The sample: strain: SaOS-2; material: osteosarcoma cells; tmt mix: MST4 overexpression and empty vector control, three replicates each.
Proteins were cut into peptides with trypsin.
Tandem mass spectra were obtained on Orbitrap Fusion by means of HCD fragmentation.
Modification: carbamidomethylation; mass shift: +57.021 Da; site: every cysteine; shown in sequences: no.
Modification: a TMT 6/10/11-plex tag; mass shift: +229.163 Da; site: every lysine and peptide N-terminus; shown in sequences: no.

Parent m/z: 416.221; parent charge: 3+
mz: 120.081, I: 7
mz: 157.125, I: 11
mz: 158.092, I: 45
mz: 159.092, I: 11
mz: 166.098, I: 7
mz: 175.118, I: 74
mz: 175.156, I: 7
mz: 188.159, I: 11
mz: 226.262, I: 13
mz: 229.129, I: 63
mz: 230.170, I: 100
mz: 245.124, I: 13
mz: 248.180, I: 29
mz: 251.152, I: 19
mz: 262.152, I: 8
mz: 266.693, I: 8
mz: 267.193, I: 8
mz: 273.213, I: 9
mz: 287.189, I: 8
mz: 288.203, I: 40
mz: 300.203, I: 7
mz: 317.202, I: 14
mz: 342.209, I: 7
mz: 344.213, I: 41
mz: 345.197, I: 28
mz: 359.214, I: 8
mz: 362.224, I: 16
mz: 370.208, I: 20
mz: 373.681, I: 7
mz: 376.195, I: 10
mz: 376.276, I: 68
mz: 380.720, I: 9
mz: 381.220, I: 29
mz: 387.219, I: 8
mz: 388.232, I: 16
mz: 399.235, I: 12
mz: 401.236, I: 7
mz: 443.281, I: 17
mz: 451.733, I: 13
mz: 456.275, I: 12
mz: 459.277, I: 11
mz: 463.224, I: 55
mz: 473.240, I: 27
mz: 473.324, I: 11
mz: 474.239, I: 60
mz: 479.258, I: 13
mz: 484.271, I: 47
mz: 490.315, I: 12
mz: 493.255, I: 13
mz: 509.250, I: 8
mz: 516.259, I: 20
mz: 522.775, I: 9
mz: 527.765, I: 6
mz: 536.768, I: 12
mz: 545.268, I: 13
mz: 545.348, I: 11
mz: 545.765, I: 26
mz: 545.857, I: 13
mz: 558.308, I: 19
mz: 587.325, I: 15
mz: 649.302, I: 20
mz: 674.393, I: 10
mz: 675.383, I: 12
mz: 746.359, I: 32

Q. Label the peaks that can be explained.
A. 175.118 is y1+ +R; 262.152 is y2+ +S; 376.195 is y3+ +N; 463.224 is y4+ +S; 649.302 is y5+ +W; 746.359 is y6+ +P; 373.681 is y6++; 451.733 is y7++ +R; 345.197 is b1+ +D; 251.152 is b2++ +R; 493.255 is b6++; 536.768 is b7++ +S; 158.092 is y1-NH3+; 245.124 is y2-NH3+; 484.271 is b2-NH3+; 527.765 is b7-H2O++; 317.202 is a1+; 159.092 is Imm-W; 230.170 is tag ion

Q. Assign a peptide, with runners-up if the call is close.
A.
1) DRPWSNSR: 99%